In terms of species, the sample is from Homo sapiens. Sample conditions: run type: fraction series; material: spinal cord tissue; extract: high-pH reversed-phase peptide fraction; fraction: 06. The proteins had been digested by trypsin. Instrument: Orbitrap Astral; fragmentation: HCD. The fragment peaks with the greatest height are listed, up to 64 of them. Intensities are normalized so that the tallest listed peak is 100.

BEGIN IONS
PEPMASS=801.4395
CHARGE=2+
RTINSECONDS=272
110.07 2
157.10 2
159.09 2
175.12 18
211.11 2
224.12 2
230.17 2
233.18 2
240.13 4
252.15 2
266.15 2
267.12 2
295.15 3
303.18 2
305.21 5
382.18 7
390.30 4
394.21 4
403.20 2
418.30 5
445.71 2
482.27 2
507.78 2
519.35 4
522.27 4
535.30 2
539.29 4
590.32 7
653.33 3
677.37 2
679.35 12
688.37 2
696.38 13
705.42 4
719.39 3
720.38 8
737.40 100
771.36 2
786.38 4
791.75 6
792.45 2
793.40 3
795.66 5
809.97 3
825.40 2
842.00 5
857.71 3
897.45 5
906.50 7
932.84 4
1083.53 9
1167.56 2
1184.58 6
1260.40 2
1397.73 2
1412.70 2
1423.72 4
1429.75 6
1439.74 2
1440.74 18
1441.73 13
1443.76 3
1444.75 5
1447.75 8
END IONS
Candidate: [TMTpro]-ITWSNPPAQGAR
Confidence: 99%
Other candidates: none in contention
Error: -0.1 ppm
Cleavages seen: 7 of 11
Protein: Aspartate aminotransferase, cytoplasmic (GOT1, P17174)
Measured neutral mass: 1600.864 Da
Residues the ladder does not order: P6-Q9, G10-A11
What each peak is: 175.12 (y1); 303.18 (y3); 696.38 (y7); 897.45 (y9); 1083.53 (y10); 1184.58 (y11); 418.30 (b1); 519.35 (b2); 705.42 (b3); 792.45 (b4); 906.50 (b5); 679.35 (y7-17); 793.40 (y8-17); 1167.56 (y11-17); 390.30 (a1); 266.15 (PPA internal); 394.21 (PPAQ internal); 522.27 (PPAQGA internal); 159.09 (immonium W); 305.21 (intact tag)